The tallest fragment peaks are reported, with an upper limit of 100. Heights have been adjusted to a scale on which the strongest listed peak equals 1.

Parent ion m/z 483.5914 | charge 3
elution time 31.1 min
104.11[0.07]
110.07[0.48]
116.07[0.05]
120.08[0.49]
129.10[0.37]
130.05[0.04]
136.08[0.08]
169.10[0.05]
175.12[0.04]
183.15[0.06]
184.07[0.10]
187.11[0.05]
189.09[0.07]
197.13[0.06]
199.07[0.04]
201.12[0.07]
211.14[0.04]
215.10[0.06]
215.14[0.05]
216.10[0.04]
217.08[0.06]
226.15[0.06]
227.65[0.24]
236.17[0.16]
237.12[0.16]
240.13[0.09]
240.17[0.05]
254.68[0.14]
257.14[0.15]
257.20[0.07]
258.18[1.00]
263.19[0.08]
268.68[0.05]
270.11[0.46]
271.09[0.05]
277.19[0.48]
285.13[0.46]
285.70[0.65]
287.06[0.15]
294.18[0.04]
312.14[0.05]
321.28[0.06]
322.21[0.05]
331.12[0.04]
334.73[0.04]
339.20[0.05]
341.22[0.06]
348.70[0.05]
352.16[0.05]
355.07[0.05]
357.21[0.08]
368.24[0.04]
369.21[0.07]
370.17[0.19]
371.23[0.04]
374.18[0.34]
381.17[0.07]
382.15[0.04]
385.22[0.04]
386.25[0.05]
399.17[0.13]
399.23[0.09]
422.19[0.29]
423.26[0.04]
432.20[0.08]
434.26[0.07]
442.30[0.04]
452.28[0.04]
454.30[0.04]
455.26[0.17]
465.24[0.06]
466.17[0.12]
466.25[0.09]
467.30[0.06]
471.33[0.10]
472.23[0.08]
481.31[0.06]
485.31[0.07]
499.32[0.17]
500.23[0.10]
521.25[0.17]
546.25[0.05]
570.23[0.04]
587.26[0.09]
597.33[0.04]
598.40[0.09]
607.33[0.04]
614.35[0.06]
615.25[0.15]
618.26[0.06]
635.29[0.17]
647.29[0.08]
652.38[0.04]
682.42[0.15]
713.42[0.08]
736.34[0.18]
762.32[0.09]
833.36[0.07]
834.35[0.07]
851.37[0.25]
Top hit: KKEIVDTNFHFA
Assignment confidence: near certain, 99%
Precursor mass error: +4.4 ppm; Explained intensity: 32%; Bonds covered: 8 of 11; Protein match: Plasminogen activator inhibitor 1 RNA-binding protein (LOC103511418, A0A1S3D683); Neutral mass: 1447.752 Da
Peak assignments: imm. H (110.07), imm. F (120.08), b2²⁺ (129.10), y2 (237.12), b2-NH3 (240.17), b2 (257.20), internal-DTN (331.12), b6-NH3²⁺ (348.70), b6²⁺ (357.21), b3-NH3 (369.21), internal-KEI (371.23), y3 (374.18), b7-NH3²⁺ (399.23), internal-FHF (432.20), a4 (471.33), b4-H2O (481.31), b4 (499.32), internal-TNFH (500.23), y4 (521.25), internal-NFHF (546.25), y5-NH3 (618.26), y5 (635.29), b6 (713.42), y6 (736.34), y7-H2O (833.36), y7-NH3 (834.35), y7 (851.37)

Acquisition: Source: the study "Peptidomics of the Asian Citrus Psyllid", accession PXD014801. The sample originates from Diaphorina citri. Sample preparation did not include digestion with a protease. Instrument = Orbitrap Fusion Lumos.